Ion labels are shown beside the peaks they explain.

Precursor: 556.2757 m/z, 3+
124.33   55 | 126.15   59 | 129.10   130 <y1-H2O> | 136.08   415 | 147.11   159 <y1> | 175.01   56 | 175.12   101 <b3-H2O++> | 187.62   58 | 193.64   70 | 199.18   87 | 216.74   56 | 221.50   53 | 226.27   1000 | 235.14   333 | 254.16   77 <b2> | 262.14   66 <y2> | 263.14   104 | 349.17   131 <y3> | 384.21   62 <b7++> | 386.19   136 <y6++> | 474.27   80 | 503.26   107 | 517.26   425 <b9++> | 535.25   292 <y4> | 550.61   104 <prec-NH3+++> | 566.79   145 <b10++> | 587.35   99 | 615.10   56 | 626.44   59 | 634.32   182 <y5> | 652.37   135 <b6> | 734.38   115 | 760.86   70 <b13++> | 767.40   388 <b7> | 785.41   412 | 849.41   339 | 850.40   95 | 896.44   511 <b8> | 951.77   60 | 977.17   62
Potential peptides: {"RPLIGDDEHVWSDK": "firm, 99%"}
Calculated monoisotopic mass: 1665.8111 Da
Mass error: -3.5 ppm
Share of listed intensity explained: 45%
Cleavages seen: 9 of 13
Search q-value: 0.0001
Protein: phosphoenolpyruvate carboxykinase (ATP) (CHLRE_02g141400v5, A8J0N7)
Organism: Chlamydomonas reinhardtii
Observed mass: 1665.805 Da

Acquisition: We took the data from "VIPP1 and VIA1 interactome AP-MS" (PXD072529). Species in the dataset: Synechocystis sp. PCC 6803 and Chlamydomonas reinhardtii. Digitonin lysis, anti-VIPP1 (Protein A Dynabeads) or anti-FLAG M2 immunoprecipitation, SDS-PAGE, in-gel reduction, alkylation and trypsin digestion; nano-LC C18 with Orbitrap Exploris 480 FAIMS DDA or Orbitrap Astral DIA. Sample details: extract: co-immunoprecipitation eluate, in-gel trypsin digest. Proteolysis: trypsin. The technique used to fragment the peptides was HCD.